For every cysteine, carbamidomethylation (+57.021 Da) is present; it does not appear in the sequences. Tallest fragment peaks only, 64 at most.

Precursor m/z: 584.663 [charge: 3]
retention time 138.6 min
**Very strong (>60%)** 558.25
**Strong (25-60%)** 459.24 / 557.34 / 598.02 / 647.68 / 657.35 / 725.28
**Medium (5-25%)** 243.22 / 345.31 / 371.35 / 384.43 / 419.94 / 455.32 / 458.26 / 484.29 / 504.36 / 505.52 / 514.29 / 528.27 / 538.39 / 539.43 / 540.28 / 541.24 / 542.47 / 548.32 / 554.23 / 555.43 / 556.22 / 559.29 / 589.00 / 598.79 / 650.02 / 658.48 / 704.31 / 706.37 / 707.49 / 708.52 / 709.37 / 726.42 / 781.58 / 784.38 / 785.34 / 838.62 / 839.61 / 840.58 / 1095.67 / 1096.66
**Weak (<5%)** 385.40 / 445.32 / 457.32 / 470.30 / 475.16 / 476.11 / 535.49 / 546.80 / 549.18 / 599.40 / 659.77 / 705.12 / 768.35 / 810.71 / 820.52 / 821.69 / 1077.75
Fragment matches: 345.31 y2 +CR[+10.0083]; 459.24 y3 +N; 558.25 y4 +V; 657.35 y5 +V; 785.34 y6 +Q; 514.29 y8²⁺ +LE; 599.40 y10²⁺ +GI; 650.02 y11²⁺ +T; 706.37 y12²⁺ +L; 555.43 b5; 838.62 b8 +GIL; 419.94 b8²⁺; 484.29 b9²⁺ +E; 1095.67 b10 +Q; 548.32 b10²⁺; 598.02 b11²⁺ +V; 647.68 b12²⁺ +V; 540.28 y4-H2O; 541.24 y4-NH3; 768.35 y6-NH3; 538.39 b5-NH3; 707.49 b7-H2O; 820.52 b8-H2O; 589.00 b11-H2O²⁺; 559.29 y4 M+1; 658.48 y5 M+1; 839.61 b8 M+1; 1096.66 b10 M+1
Matches: {"QIVLTGILEQVVNCR[+10.0083]": 0.99}
PTMs: a heavy SILAC label on R15; Monoisotopic mass: 1750.9639 Da; Matched intensity: 63%; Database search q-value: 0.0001; Species: Homo sapiens; Observed mass: 1750.967 Da; Order not shown by the fragments: Q1-V3, G6-I7, C14-R15

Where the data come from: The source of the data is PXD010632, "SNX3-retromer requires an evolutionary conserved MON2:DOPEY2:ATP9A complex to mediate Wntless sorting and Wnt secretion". The specimen is from Homo sapiens. Sample details: strain: RPE-1; material: cell lysate; extract: GFP nanotrap immunoprecipitation; silac channels: GFP (light), GFP-SNX3 (medium), GFP-SNX12 (heavy). Protein digestion was performed with trypsin. Mass spectrometer LTQ Orbitrap Velos, fragmentation CID. Fragment tolerance: 0.5 m/z.